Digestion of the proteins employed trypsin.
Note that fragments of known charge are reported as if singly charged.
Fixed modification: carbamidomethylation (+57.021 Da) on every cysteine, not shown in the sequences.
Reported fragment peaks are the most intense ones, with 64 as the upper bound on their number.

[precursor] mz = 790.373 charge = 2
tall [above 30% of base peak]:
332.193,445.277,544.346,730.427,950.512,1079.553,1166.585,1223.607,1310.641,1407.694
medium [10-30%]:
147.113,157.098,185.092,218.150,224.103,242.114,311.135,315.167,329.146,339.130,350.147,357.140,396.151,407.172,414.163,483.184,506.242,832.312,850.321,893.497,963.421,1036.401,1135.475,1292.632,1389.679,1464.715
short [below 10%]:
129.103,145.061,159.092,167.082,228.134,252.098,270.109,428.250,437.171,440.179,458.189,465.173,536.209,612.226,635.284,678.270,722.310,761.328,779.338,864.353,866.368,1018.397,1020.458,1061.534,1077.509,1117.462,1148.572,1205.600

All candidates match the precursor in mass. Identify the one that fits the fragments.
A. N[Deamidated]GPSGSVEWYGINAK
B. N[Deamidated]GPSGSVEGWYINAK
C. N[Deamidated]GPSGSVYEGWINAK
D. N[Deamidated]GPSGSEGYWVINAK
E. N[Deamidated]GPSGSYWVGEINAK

(D)
Totals of matched b and y ions: 14 for A, 14 for B, 14 for C, 20 for D and 15 for E.

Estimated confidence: 0.99
Fragment matches: y1 +K = 147.113, y2 +A = 218.150, y3 +N = 332.193, y4 +I = 445.277, y5 +V = 544.346, y6 +W = 730.427, y7 +Y = 893.497, y8 +G = 950.512, y9 +E = 1079.553, y10 +S = 1166.585, y11 +G = 1223.607, y12 +S = 1310.641, y13 +P = 1407.694, y14 +G = 1464.715, b3 +N[Deamidated]GP = 270.109, b4 +S = 357.140, b5 +G = 414.163, b9 = 850.321, b10 +W = 1036.401, b11 +V = 1135.475, y1-H2O = 129.103, y3-NH3 = 315.167, y4-NH3 = 428.250, y9-H2O = 1061.534, y10-H2O = 1148.572, y11-H2O = 1205.600, y12-H2O = 1292.632, y13-H2O = 1389.679, b3-H2O = 252.098, b4-H2O = 339.130, b5-H2O = 396.151, b6-H2O = 483.184, b7-H2O = 612.226, b9-H2O = 832.312, b10-H2O = 1018.397, b11-H2O = 1117.462, a2 = 145.061, a3 = 242.114, a4 = 329.146, internal-PS-CO = 157.098, internal-PS-H2O = 167.082, internal-PS = 185.092, internal-IN = 228.134, internal-GYW = 407.172, internal-PSGSE = 458.189, internal-GYWV = 506.242, W immonium = 159.092